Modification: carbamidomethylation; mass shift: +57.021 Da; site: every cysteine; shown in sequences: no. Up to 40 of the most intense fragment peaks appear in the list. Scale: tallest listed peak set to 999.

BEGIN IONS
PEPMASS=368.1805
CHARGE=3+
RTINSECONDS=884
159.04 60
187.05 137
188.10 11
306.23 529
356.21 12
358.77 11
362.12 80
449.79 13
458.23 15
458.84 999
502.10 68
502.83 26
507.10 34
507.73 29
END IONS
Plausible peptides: {"VSPSSEGHFR": "55%", "none of these": "45%"}
Neutral mass: 1101.520 Da
Peak assignments:
* 159.04 = a2
* 187.05 = b2
* 306.23 = y8 3+
* 362.12 = parent-H2O 3+
* 458.23 = b5
* 458.84 = y8 2+
* 502.10 = y9 2+

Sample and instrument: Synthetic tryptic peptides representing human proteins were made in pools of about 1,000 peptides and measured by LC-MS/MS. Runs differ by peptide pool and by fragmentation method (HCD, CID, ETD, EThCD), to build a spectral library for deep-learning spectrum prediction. Recorded for this sample: run type: standard; material: synthetic tryptic peptide pool. Data were collected with CID fragmentation on Orbitrap Fusion ETD. Fragment m/z values are accurate only to about 0.5. Source: synthetic peptides.